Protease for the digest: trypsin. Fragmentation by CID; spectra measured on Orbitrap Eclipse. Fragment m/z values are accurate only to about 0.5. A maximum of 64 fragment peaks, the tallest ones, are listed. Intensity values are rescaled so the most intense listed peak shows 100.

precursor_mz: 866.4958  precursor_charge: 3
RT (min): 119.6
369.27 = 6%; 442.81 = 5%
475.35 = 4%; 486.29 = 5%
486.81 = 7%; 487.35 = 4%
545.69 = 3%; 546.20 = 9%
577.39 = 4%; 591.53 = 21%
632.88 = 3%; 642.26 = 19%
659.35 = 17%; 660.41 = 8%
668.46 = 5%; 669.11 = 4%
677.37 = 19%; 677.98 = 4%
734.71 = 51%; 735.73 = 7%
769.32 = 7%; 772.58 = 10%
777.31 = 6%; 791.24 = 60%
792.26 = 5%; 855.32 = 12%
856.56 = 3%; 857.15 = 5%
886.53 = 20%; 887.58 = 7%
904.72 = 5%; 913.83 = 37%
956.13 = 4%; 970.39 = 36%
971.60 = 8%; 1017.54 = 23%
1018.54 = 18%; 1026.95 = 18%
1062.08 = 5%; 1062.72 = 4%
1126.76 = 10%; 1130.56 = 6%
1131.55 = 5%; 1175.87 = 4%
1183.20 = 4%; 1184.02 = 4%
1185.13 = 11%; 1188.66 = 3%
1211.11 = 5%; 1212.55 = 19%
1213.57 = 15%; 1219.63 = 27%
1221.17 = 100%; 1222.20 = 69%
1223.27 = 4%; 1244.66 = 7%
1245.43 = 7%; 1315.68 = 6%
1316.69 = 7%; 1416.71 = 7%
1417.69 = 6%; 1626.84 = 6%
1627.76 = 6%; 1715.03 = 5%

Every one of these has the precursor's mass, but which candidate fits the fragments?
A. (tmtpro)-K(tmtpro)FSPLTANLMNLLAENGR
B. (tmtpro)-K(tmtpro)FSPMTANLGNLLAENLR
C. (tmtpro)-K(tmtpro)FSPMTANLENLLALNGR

Selected: A, (tmtpro)-K(tmtpro)FSPLTANLMNLLAENGR.

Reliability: confident
Peaks accounted for:
- b1++, 369.27
- b2++, 442.81
- y4, 475.35
- b3++, 486.29
- y5, 546.20
- b5++, 591.53
- b6++ or y6-NH3, 642.26
- y6, 659.35
- y6 13C, 660.41
- b7++, 677.37
- b8++, 734.71
- y7, 772.58
- b9++, 791.24
- y8, 886.53
- y8 13C, 887.58
- b11-H2O++, 904.72
- b11++, 913.83
- b12++, 970.39
- y9, 1017.54
- y9 13C, 1018.54
- b13++, 1026.95
- b14++, 1062.08
- b15++, 1126.76
- y10, 1130.56
- y10 13C, 1131.55
- b17++, 1212.55
- y11, 1244.66
- y12, 1315.68
- y13, 1416.71
- y13 13C, 1417.69
- y15, 1626.84
- y15 13C, 1627.76